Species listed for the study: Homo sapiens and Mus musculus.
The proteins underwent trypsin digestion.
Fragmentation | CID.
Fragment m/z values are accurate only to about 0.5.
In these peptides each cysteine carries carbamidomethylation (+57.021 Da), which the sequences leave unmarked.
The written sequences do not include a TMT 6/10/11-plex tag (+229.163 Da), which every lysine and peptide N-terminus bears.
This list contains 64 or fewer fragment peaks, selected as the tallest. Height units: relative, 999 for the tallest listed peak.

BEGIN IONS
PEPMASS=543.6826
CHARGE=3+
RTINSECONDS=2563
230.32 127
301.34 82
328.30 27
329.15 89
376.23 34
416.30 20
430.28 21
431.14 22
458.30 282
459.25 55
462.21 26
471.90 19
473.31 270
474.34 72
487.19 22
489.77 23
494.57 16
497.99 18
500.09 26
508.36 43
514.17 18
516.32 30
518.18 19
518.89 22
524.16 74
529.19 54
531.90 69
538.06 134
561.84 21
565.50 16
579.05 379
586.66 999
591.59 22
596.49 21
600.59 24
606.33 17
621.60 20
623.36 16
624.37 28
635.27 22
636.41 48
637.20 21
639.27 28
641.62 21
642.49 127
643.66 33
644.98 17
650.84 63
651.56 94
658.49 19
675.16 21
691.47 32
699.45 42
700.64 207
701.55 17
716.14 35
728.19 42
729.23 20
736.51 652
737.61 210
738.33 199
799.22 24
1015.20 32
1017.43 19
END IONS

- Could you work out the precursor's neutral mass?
  (m/z − 1.00728) × 3 = 1628.026 Da.

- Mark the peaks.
  y1	376.23
y2	473.31
y6²⁺	586.66
y7²⁺	650.84
b1	329.15
b2	458.30
b6²⁺	579.05
a1	301.34
a2	430.28
b2 isotope	459.25
y2 isotope	474.34

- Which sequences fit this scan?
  {"VEPPFKPK": "very strong, 99%"}

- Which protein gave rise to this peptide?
  Protein kinase C delta type (Prkcd, P28867, Mus musculus), residues 614 to 621.

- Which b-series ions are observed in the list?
  b1, b2 and b6.